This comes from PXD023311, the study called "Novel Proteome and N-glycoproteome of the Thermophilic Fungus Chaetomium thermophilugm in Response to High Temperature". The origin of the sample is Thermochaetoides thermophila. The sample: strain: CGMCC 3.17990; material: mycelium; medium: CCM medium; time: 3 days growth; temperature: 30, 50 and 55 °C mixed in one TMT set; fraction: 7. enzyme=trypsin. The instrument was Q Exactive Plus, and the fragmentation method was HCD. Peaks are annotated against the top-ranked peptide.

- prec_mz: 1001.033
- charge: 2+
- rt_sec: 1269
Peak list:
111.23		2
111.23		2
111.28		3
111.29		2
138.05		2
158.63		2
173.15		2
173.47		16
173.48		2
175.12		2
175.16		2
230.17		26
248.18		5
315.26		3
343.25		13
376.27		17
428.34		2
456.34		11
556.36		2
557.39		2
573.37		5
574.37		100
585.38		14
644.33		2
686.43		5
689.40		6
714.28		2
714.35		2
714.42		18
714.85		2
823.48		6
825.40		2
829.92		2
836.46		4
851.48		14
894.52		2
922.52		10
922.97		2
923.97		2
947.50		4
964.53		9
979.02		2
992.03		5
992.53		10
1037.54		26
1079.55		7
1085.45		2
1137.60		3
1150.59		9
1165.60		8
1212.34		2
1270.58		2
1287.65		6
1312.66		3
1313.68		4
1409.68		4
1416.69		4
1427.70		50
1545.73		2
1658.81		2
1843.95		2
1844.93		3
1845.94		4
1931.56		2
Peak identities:
| m/z | ion |
|---|---|
| 376.27 | y1 |
| 574.37 | y3 |
| 689.40 | y4 |
| 836.46 | y5 |
| 964.53 | y6 |
| 1079.55 | y7 |
| 1150.59 | y8 |
| 1287.65 | y9 |
| 644.33 | y9++ |
| 1416.69 | y10 |
| 1545.73 | y11 |
| 1658.81 | y12 |
| 829.92 | y12++ |
| 343.25 | b1 |
| 456.34 | b2 |
| 585.38 | b3 |
| 714.42 | b4 |
| 851.48 | b5 |
| 922.52 | b6 |
| 1037.54 | b7 |
| 1165.60 | b8 |
| 1312.66 | b9 |
| 1427.70 | b10 |
| 714.35 | b10++ |
| 556.36 | y3-H2O |
| 947.50 | y6-NH3 |
| 1409.68 | b10-H2O |
| 315.26 | a1 |
| 428.34 | a2 |
| 557.39 | a3 |
| 686.43 | a4 |
| 823.48 | a5 |
| 894.52 | a6 |
| 1137.60 | a8 |
| 992.03 | prec-H2O++ |
| 992.53 | prec-NH3++ |
| 230.17 | tag ion |
| 714.85 | b10++ isotope |
Proposed peptide: (+229.16)-LLEEHADQFDPTK(+229.16)
ID confidence: confident
Cleavages seen: 11 of 12 | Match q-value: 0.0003 | Order not fixed by the main ion series: P11-T12